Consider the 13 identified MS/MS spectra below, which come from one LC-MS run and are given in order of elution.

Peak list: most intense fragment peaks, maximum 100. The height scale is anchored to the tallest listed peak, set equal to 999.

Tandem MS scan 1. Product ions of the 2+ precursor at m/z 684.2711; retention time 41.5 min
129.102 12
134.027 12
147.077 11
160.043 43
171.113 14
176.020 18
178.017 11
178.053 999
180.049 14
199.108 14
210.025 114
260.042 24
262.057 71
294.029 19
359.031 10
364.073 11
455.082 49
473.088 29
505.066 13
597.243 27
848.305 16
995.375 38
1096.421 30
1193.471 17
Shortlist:
  SSPTFC(+57.02)DHC(+57.02)GSL (fairly confident, 90%)
Theoretical neutral mass: 1366.5282 Da
Measured neutral mass: 1366.528 Da
Fragment ions: 147.077 = a2, 597.243 = y10++, 848.305 = y7, 995.375 = y8, 1096.421 = y9, 1193.471 = y10

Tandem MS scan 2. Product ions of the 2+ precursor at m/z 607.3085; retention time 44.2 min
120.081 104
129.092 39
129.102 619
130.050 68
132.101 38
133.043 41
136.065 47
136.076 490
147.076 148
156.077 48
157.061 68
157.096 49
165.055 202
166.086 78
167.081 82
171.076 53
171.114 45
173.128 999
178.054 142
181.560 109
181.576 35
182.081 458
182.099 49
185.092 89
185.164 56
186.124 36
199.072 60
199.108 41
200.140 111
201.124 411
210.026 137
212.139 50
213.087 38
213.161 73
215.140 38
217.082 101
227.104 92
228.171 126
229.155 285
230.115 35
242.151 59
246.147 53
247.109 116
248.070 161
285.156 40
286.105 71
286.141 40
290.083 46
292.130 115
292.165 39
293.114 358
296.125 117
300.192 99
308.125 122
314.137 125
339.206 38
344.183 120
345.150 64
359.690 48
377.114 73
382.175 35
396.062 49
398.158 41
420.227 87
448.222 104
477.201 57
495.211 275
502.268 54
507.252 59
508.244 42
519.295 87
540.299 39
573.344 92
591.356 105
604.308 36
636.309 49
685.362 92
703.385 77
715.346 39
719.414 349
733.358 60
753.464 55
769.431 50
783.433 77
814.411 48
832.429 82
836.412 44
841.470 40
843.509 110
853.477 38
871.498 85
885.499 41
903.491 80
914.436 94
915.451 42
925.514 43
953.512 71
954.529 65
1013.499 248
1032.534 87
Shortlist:
  SIVKYQPSEY (confident, 99%)
Theoretical neutral mass: 1212.6027 Da
From protein: Sodium-dependent proline transporter (SLC6A7, Q99884)
Measured neutral mass: 1212.602 Da
Fragment ions: 136.076 = Y immonium, 173.128 = a2, 182.081 = y1, 201.124 = b2, 293.114 = y2-H2O, 296.125 = internal PSE-H2O, 300.192 = b3, 314.137 = internal PSE, 398.158 = y3, 420.227 = internal KYQ, 477.201 = y4-H2O, 495.211 = y4, 507.252 = y8++, 519.295 = internal VKYQ, 573.344 = b5-H2O, 591.356 = b5, 719.414 = b6, 885.499 = b8-H2O, 903.491 = b8, 914.436 = y7, 1013.499 = y8, 1032.534 = b9

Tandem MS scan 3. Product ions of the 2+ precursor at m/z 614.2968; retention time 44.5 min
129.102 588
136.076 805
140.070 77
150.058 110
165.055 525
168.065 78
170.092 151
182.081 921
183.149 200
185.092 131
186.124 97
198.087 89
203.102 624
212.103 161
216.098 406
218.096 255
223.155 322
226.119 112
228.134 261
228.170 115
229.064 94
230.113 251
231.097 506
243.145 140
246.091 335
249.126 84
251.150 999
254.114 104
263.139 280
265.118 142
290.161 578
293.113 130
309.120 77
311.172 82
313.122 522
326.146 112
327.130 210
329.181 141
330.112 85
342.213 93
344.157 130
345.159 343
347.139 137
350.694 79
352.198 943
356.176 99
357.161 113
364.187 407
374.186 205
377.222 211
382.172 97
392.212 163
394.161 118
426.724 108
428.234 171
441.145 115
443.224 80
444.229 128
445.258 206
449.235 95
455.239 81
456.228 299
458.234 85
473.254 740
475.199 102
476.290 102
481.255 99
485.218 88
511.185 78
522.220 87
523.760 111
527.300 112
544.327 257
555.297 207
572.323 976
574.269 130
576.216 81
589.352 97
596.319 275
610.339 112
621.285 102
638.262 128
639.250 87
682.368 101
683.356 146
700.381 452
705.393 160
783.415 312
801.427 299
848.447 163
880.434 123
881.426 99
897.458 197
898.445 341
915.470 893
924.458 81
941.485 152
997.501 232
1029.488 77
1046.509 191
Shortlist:
  KNMVVQTNMY (confident, 99%)
Theoretical neutral mass: 1226.5788 Da
From protein: PiggyBac transposable element-derived protein 5 (PGBD5, Q8N414)
Measured neutral mass: 1226.579 Da
Fragment ions: 136.076 = Y immonium, 182.081 = y1, 226.119 = b2-NH3, 243.145 = b2, 311.172 = internal VQT-H2O, 313.122 = y2, 326.146 = internal QTN-H2O, 329.181 = internal VQT, 344.157 = internal QTN, 345.159 = internal NMV, 347.139 = internal TNM, 350.694 = b6++, 356.176 = b3-H2O, 357.161 = b3-NH3, 374.186 = b3, 392.212 = b7-H2O++, 443.224 = internal VQTN, 444.229 = internal NMVV, 445.258 = a4, 449.235 = b8-H2O++, 455.239 = b4-H2O, 456.228 = b4-NH3, 458.234 = b8++, 473.254 = b4, 475.199 = internal QTNM, 511.185 = y4-NH3, 523.760 = b9++, 544.327 = a5, 555.297 = b5-NH3, 572.323 = b5, 638.262 = y5-H2O, 639.250 = y5-NH3, 682.368 = b6-H2O, 683.356 = b6-NH3, 700.381 = b6, 783.415 = b7-H2O, 801.427 = b7, 897.458 = b8-H2O, 898.445 = b8-NH3, 915.470 = b8, 1029.488 = b9-NH3, 1046.509 = b9

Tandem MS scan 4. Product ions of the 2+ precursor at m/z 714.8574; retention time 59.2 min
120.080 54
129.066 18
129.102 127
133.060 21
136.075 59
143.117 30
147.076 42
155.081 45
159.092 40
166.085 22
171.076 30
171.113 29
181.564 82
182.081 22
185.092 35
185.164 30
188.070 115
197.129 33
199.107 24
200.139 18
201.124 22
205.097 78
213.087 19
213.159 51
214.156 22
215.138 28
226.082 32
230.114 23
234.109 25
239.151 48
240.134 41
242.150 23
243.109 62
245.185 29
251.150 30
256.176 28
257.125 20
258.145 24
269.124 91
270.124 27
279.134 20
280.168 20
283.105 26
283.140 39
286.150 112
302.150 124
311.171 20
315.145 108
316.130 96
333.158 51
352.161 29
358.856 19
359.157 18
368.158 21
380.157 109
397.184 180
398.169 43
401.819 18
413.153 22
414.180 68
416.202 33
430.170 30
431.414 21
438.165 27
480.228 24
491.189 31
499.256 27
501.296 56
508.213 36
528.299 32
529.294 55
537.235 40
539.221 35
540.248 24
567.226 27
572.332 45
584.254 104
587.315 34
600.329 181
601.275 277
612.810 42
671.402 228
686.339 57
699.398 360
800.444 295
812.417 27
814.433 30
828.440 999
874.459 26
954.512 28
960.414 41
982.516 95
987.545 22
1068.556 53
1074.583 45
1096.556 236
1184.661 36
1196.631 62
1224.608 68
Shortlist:
  VRC(+57.02)IAVEPGNQW (confident, 99%)
Theoretical neutral mass: 1427.6980 Da
From protein: Pleiotropic regulator 1 (PLRG1, O43660)
Measured neutral mass: 1427.700 Da
Fragment ions: 143.117 = internal AV-CO, 155.081 = internal PG, 159.092 = W immonium, 171.113 = internal AV, 205.097 = y1, 239.151 = b2-NH3, 243.109 = internal NQ, 256.176 = b2, 269.124 = internal PGN, 315.145 = y2-H2O, 316.130 = y2-NH3, 333.158 = y2, 397.184 = internal PGNQ, 398.169 = internal EPGN, 416.202 = b3, 430.170 = y3-NH3, 501.296 = a4, 529.294 = b4, 572.332 = a5, 584.254 = y5-NH3, 600.329 = b5, 601.275 = y5, 612.810 = b11++, 671.402 = a6, 699.398 = b6, 800.444 = a7, 828.440 = b7, 982.516 = b9, 1068.556 = a10, 1096.556 = b10, 1224.608 = b11

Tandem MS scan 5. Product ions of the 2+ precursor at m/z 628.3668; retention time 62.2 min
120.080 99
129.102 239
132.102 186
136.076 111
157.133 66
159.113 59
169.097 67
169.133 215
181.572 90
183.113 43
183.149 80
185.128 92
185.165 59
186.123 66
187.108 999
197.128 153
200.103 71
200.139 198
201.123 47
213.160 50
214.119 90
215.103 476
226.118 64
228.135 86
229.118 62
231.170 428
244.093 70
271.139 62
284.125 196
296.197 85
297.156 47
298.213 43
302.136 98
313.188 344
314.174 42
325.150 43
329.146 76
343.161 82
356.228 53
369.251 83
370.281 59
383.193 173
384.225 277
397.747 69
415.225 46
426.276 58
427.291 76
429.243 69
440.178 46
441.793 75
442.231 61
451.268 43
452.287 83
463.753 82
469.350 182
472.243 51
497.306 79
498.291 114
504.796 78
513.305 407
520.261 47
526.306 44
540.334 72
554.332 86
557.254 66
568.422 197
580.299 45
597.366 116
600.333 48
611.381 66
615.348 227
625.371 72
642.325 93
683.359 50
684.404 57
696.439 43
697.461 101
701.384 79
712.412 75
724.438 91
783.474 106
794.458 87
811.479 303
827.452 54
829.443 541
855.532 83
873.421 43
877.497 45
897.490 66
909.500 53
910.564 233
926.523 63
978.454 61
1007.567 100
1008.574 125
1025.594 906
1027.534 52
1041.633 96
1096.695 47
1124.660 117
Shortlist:
  DVSVAKTQPVVL (confident, 99%)
Theoretical neutral mass: 1254.7184 Da
From protein: WD repeat-containing protein 37 (WDR37, Q9Y2I8)
Measured neutral mass: 1254.719 Da
Fragment ions: 132.102 = y1, 187.108 = a2, 213.160 = y2-H2O, 215.103 = b2, 231.170 = y2, 284.125 = b3-H2O, 296.197 = internal PVV, 302.136 = b3, 383.193 = b4-H2O, 415.225 = b8++, 427.291 = y4, 463.753 = b9++, 472.243 = b5, 600.333 = b6, 701.384 = b7, 829.443 = b8, 855.532 = y8, 1041.633 = y10

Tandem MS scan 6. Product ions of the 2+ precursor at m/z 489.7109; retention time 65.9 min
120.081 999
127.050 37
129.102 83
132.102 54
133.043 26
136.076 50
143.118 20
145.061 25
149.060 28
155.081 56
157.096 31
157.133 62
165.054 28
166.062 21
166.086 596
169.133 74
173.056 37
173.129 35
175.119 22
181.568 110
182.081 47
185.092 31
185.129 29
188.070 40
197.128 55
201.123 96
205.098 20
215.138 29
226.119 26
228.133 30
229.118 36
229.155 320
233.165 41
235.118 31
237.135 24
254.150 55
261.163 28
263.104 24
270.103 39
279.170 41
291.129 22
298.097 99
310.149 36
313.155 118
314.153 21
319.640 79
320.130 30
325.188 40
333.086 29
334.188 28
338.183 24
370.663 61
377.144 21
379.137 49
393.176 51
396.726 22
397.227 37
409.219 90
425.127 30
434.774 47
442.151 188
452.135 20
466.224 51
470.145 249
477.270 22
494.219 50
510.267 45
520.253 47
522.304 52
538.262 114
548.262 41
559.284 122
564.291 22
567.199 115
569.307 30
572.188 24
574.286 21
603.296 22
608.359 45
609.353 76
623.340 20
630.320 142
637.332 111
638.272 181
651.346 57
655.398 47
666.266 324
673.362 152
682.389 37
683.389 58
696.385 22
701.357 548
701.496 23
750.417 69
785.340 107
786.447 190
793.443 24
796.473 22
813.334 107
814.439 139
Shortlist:
  GDC(+57.02)HPVFF (confident, 99%)
Theoretical neutral mass: 977.4065 Da
From protein: FAS-associated factor 1 (FAF1, Q9UNN5)
Measured neutral mass: 977.407 Da
Fragment ions: 120.081 = F immonium, 133.043 = C(cam) immonium, 145.061 = a2, 166.086 = y1, 173.056 = b2, 313.155 = y2, 333.086 = b3, 334.188 = internal HPV, 442.151 = a4, 452.135 = b4-H2O, 470.145 = b4, 494.219 = internal C(+57.02)HPV, 567.199 = b5, 638.272 = a6, 666.266 = b6, 785.340 = a7, 813.334 = b7

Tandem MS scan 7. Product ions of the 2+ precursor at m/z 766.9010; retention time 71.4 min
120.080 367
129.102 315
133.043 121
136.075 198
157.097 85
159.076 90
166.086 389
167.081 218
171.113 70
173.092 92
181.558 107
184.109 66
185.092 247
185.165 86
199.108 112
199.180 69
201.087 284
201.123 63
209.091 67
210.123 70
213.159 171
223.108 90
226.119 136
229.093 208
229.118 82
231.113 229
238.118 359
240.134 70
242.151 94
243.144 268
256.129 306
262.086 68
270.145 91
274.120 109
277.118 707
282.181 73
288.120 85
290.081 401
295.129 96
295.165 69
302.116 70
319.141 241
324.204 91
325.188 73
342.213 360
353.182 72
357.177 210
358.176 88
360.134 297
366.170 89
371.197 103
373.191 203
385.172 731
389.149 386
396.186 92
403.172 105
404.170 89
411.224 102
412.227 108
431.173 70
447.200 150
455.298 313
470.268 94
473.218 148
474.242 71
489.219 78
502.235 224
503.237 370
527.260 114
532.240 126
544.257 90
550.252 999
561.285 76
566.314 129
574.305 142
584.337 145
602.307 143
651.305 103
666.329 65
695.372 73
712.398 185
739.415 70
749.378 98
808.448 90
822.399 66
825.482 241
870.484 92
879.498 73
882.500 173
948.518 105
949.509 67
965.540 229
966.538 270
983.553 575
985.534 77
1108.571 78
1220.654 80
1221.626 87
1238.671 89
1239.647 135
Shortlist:
  NKVIEQLGTPSAEF (confident, 99%)
Theoretical neutral mass: 1531.7882 Da
From protein: Mitogen-activated protein kinase 9 (MAPK9, P45984)
Measured neutral mass: 1531.787 Da
Fragment ions: 120.080 = F immonium, 166.086 = y1, 226.119 = b2-NH3, 238.118 = internal GTP-H2O, 243.144 = b2, 256.129 = internal GTP, 277.118 = y2-H2O, 288.120 = internal SAE, 295.129 = y2, 324.204 = b3-H2O, 325.188 = b3-NH3, 342.213 = b3, 357.177 = internal TPSA, 366.170 = y3, 385.172 = internal PSAE, 455.298 = b4, 532.240 = y5-H2O, 550.252 = y5, 584.337 = b5, 651.305 = y6, 695.372 = b6-NH3, 712.398 = b6, 808.448 = b7-NH3, 825.482 = b7, 882.500 = b8, 965.540 = b9-H2O, 966.538 = b9-H2O M+1, 983.553 = b9, 1220.654 = b12-H2O, 1238.671 = b12

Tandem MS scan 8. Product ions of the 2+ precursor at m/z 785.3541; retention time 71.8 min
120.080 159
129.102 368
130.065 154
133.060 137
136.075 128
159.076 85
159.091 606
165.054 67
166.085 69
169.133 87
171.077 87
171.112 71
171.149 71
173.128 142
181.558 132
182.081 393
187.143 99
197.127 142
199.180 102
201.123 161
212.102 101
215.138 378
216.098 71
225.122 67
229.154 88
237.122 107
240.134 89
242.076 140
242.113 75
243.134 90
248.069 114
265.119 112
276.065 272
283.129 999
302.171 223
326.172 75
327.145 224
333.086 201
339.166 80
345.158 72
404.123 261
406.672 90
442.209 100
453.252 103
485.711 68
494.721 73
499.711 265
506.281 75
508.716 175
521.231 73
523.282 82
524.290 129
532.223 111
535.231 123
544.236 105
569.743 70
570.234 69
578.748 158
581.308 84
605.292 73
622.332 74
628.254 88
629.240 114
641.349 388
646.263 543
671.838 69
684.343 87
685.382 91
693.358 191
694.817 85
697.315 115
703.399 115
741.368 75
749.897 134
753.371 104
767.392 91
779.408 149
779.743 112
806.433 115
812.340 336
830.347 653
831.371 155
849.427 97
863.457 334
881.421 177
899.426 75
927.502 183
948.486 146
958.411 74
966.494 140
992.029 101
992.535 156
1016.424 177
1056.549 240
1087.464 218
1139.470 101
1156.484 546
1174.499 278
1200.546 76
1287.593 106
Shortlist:
  DC(+57.02)GAKNPSWASITY (confident, 99%)
Theoretical neutral mass: 1568.6929 Da
Measured neutral mass: 1568.694 Da
Fragment ions: 136.075 = Y immonium, 159.076 = internal AS, 159.091 = W immonium, 173.128 = internal SI-CO, 182.081 = y1, 187.143 = internal IT-CO, 197.127 = internal IT-H2O, 201.123 = internal SI, 212.102 = internal NP, 215.138 = internal IT, 248.069 = a2, 265.119 = y2-H2O, 276.065 = b2, 283.129 = y2, 302.171 = internal SIT, 327.145 = internal SWA-H2O, 333.086 = b3, 345.158 = internal SWA, 404.123 = b4, 406.672 = b8-H2O++, 442.209 = internal PSWA, 499.711 = b9-H2O++, 508.716 = b9++, 532.223 = b5, 535.231 = b10-H2O++, 544.236 = b10++, 578.748 = b11-H2O++, 628.254 = b6-H2O, 629.240 = b6-NH3, 646.263 = b6, 694.817 = b13++, 812.340 = b8-H2O, 830.347 = b8, 1016.424 = b9, 1087.464 = b10, 1156.484 = b11-H2O, 1174.499 = b11

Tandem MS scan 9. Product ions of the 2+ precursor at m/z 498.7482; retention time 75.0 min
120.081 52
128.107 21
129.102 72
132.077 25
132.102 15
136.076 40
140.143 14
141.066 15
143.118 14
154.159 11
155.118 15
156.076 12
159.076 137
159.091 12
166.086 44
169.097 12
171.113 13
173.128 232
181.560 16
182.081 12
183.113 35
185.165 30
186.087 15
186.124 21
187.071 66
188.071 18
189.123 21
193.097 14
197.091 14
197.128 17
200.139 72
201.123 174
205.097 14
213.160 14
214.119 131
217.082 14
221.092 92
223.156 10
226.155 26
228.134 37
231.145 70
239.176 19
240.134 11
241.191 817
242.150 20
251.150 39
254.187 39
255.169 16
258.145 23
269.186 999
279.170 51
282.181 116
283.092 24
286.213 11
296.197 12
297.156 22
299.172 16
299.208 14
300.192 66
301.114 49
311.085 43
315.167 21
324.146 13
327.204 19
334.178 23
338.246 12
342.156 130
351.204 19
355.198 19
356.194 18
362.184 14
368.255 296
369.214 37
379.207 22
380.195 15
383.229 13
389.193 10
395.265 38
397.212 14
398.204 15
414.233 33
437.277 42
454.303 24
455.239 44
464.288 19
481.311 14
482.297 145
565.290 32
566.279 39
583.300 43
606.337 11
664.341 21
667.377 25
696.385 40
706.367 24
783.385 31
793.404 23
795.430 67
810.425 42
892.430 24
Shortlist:
  DANIQIHW (fairly confident, 90%)
Theoretical neutral mass: 995.4825 Da
From protein: Intermembrane lipid transfer protein VPS13C (VPS13C, Q709C8)
Measured neutral mass: 995.482 Da
Fragment ions: 159.076 = a2, 159.091 = W immonium, 187.071 = b2, 205.097 = y1, 301.114 = b3, 324.146 = y2-H2O, 342.156 = y2, 455.239 = y3, 565.290 = y4-H2O, 583.300 = y4, 696.385 = y5, 793.404 = y6-NH3, 810.425 = y6

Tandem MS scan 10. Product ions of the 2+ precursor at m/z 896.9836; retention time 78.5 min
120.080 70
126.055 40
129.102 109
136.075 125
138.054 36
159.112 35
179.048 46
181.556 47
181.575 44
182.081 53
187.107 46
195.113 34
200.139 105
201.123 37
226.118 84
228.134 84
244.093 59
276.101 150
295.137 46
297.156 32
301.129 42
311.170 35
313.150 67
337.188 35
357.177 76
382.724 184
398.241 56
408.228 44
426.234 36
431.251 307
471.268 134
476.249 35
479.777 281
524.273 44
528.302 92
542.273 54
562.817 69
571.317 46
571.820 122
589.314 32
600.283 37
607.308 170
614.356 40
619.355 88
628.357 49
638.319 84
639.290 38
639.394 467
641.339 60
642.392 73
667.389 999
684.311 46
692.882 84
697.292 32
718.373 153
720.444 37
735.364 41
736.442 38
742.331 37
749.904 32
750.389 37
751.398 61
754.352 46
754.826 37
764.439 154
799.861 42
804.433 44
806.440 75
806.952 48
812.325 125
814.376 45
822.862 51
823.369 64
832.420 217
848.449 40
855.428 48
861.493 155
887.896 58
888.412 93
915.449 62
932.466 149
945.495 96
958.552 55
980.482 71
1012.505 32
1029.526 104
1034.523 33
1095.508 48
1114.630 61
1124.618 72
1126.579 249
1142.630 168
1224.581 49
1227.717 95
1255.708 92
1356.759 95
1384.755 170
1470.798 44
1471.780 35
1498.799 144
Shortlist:
  SVQRPVPPPPSLENIY (confident, 99%)
Theoretical neutral mass: 1791.9519 Da
From protein: Uracil-DNA glycosylase (UNG, P13051)
Measured neutral mass: 1791.953 Da
Fragment ions: 136.075 = Y immonium, 159.112 = a2, 182.081 = y1, 187.107 = b2, 195.113 = internal PP, 200.139 = internal VQ-CO, 201.123 = internal SL, 228.134 = internal VQ, 244.093 = internal EN, 297.156 = b3-H2O, 357.177 = internal LEN, 431.251 = b8++, 471.268 = b4, 476.249 = internal PPPPS, 479.777 = b9++, 524.273 = internal PPSLE, 528.302 = b10++, 562.817 = b11-H2O++, 571.820 = b11++, 619.355 = b12-H2O++, 628.357 = b12++, 639.394 = a6, 667.389 = b6, 692.882 = b13++, 736.442 = a7, 749.904 = b14++, 764.439 = b7, 806.440 = b15++, 861.493 = b8, 915.449 = y8-NH3, 932.466 = y8, 958.552 = b9, 1012.505 = y9-NH3, 1029.526 = y9, 1114.630 = a11, 1124.618 = b11-H2O, 1126.579 = y10, 1142.630 = b11, 1227.717 = a12, 1255.708 = b12, 1356.759 = a13, 1384.755 = b13, 1470.798 = a14, 1498.799 = b14

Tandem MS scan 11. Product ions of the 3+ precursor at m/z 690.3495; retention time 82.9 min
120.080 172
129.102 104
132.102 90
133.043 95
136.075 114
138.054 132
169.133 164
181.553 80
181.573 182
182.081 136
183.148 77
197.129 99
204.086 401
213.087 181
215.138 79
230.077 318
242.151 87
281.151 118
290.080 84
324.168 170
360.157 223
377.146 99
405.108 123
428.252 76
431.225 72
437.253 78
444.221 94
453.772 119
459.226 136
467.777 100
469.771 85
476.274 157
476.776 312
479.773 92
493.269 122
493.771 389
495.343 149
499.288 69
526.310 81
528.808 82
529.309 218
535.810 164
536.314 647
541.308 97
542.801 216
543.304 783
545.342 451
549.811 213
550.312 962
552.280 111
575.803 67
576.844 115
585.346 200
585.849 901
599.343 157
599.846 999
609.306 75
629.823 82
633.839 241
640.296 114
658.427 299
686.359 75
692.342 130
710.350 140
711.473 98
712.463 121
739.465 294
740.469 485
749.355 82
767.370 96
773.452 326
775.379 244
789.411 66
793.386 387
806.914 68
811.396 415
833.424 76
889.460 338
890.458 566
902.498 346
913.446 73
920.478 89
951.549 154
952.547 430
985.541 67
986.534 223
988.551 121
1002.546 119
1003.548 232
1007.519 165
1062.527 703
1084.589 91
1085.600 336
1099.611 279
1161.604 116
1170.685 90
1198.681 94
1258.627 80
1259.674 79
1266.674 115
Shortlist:
  VSHLDGTTPVC(+57.02)EDIGRSLL (confident, 99%)
Theoretical neutral mass: 2068.0259 Da
From protein: Cytochrome b-c1 complex subunit 1, mitochondrial (UQCRC1, P31930)
Measured neutral mass: 2068.027 Da
Fragment ions: 132.102 = y1, 133.043 = C(cam) immonium, 324.168 = b3, 405.108 = internal C(+57.02)ED, 437.253 = b4, 545.342 = y5, 552.280 = b5, 609.306 = b6, 629.823 = y11++, 658.427 = y6, 692.342 = b7-H2O, 710.350 = b7, 773.452 = y7, 793.386 = b8-H2O, 811.396 = b8, 902.498 = y8, 1007.519 = b10, 1062.527 = y9, 1161.604 = y10

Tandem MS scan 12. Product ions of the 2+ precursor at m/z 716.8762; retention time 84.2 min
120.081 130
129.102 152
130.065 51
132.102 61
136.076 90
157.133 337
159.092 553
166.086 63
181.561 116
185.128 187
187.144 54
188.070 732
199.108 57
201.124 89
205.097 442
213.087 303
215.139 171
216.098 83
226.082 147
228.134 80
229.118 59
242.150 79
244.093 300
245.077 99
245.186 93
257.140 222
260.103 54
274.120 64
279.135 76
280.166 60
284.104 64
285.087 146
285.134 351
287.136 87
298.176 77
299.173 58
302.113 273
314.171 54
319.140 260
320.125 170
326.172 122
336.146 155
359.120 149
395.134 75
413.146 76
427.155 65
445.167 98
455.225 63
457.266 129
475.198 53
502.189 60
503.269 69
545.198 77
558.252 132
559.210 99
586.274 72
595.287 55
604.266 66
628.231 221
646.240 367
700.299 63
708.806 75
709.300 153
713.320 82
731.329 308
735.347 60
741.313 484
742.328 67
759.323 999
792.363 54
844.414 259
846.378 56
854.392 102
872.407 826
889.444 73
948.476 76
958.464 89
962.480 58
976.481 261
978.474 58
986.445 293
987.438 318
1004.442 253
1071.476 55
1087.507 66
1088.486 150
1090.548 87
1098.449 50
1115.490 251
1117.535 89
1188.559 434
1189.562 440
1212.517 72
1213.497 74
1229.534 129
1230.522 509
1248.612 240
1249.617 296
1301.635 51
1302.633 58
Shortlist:
  ALGTQDRFSPDLL (fairly confident, 90%)
Theoretical neutral mass: 1431.7358 Da
From protein: Protein YIF1B (YIF1B, Q5BJH7)
Measured neutral mass: 1431.738 Da
Fragment ions: 120.081 = F immonium, 132.102 = y1, 157.133 = a2, 185.128 = b2, 242.150 = b3, 245.186 = y2, 457.266 = y4, 586.274 = b6, 889.444 = b8, 958.464 = b9-H2O, 962.480 = y8, 976.481 = b9, 1090.548 = y9, 1188.559 = b11, 1189.562 = b11 M+1, 1248.612 = y11, 1249.617 = y11 M+1, 1301.635 = b12, 1302.633 = b12 M+1

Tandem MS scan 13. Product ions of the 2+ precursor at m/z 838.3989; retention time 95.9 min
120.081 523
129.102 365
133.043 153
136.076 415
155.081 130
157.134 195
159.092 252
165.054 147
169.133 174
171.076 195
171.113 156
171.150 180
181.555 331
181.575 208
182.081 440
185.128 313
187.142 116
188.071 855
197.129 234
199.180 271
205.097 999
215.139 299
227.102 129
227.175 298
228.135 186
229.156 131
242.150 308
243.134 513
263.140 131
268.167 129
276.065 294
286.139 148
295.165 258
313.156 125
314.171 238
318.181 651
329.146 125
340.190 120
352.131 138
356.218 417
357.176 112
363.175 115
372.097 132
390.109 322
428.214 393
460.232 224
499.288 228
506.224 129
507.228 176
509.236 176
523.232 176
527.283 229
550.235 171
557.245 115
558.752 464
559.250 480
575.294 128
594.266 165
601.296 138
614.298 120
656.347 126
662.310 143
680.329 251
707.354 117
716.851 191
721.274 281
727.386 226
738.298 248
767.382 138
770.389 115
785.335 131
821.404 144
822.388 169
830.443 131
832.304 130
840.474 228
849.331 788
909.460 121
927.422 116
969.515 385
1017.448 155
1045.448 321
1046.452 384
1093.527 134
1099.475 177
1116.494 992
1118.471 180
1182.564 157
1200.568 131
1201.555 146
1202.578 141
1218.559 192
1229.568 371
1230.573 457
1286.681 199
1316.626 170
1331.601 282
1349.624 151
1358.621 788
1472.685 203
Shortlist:
  C(+57.02)DNPPHQPVAIELW (confident, 99%)
Theoretical neutral mass: 1674.7824 Da
From protein: NADH dehydrogenase (ubiquinone) complex I, assembly factor 6 (NDUFAF6, Q330K2)
Measured neutral mass: 1674.783 Da
Fragment ions: 133.043 = a1, 159.092 = W immonium, 205.097 = y1, 268.167 = internal PVA, 276.065 = b2, 314.171 = internal AIE, 318.181 = y2, 356.218 = internal IEL, 363.175 = internal PHQ, 372.097 = b3-H2O, 390.109 = b3, 460.232 = internal PPHQ, 523.232 = b9++, 550.235 = b10-NH3++, 558.752 = b10++, 559.250 = b10++ M+1, 721.274 = b6, 832.304 = b7-NH3, 849.331 = b7, 1045.448 = b9, 1046.452 = b9 M+1, 1099.475 = b10-NH3, 1116.494 = b10, 1229.568 = b11, 1230.573 = b11 M+1, 1286.681 = y11, 1358.621 = b12

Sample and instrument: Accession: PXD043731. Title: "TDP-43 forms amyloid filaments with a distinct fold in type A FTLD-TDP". The sample was sourced from Homo sapiens. The study determines cryo-EM structures of assembled TDP-43 filaments from prefrontal cortex of individuals with type A FTLD-TDP. Mass spectrometry of the sarkosyl-insoluble, pronase-treated filament fraction was used to identify post-translational modifications of assembled TDP-43. The two runs are STAGE-tip fractions of chymotryptic digests; there is no control group. Proteolysis was carried out with chymotrypsin. Spectra from Orbitrap Eclipse, fragmentation method HCD.